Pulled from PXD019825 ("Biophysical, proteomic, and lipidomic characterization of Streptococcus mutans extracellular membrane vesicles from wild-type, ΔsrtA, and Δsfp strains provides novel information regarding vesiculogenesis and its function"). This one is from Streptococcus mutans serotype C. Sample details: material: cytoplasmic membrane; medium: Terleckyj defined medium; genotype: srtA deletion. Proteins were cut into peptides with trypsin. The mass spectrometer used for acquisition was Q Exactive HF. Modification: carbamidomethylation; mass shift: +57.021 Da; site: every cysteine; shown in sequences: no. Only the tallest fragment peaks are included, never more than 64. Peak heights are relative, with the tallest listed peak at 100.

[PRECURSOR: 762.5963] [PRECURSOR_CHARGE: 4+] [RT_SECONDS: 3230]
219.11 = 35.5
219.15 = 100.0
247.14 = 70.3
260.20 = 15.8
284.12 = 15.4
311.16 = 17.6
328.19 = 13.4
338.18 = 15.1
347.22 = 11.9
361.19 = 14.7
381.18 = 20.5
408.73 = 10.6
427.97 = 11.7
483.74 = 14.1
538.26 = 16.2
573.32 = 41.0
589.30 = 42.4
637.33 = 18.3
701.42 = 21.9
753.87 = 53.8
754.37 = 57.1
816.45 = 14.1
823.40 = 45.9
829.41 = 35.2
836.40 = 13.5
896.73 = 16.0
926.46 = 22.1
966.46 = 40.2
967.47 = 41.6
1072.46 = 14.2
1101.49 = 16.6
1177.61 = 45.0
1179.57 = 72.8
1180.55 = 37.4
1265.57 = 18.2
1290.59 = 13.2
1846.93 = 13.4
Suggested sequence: VFNPPADYNEDDYYQREDDKPETVK (confidence 0.90)
Modified residues: none | Cleavages seen: 9 of 24 | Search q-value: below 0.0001 | From protein: Adenylate kinase (adk, Q8DS33) | Position in protein: 141-165 | Taxon: Streptococcus mutans | Neutral mass: 3046.356 Da | Order not shown by the fragments: V1-F2, P4-Y8, N9-Y13, Y14-E17, P21-E22, T23-K25
Fragment ions: a2+ (219.15) | b2+ (247.14) | PAD internal (284.12) | y8+++ (311.16) | y3+ (347.22) | b3+ (361.19) | PPAD internal (381.18) | y7++ (408.73) | b5-NH3+ (538.26) | y5+ (573.32) | y6+ (701.42) | y12++ (754.37) | y7+ (816.45) | y17++ (1072.46)